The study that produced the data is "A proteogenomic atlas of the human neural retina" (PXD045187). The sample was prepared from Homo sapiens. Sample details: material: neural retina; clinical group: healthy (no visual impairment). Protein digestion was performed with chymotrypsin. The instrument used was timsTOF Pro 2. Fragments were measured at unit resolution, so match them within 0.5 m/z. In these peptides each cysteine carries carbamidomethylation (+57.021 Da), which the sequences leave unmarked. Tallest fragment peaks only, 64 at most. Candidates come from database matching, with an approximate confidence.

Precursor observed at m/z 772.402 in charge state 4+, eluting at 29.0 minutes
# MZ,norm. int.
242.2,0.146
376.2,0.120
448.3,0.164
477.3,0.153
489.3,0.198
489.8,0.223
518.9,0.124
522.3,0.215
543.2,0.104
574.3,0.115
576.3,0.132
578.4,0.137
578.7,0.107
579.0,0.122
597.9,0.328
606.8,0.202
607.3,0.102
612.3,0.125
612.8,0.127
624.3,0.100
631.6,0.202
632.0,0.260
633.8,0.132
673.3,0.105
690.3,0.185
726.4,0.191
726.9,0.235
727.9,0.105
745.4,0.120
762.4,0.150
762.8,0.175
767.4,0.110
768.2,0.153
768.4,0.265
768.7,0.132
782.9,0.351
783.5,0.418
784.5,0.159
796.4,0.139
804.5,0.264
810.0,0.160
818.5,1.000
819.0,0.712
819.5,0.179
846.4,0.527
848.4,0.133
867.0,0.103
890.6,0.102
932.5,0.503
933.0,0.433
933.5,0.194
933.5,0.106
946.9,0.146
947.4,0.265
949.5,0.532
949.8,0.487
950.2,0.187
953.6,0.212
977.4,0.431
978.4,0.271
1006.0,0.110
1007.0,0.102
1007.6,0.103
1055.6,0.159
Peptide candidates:
  LQGGAKRVIISAPSADAPMFVMGVNHEKY | 0.90
Modifications: none | Molecular formula: C137H220N38O39S2 | Calculated mass: 3085.5841 Da | Cleavages seen: 12 of 28 | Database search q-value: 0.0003 | Source protein: Glyceraldehyde-3-phosphate dehydrogenase (GAPDH, P04406) | Location: 112-140 | Taxon: Homo sapiens | Termini: one end was not made by the enzyme
Ions assigned:
* 242.2 = b2
* 518.9 = b10²⁺
* 576.3 = y4
* 597.9 = b12²⁺
* 673.3 = y5-NH3
* 690.3 = y5
* 768.2 = precursor-H2O⁴⁺
* 782.9 = b16²⁺
* 818.5 = b17²⁺
* 846.4 = y7
* 867.0 = b18²⁺
* 932.5 = b19²⁺
* 946.9 = y17²⁺
* 949.5 = y27³⁺
* 977.4 = y8
* 978.4 = y8+i
* 1006.0 = b20²⁺
* 1055.6 = b21²⁺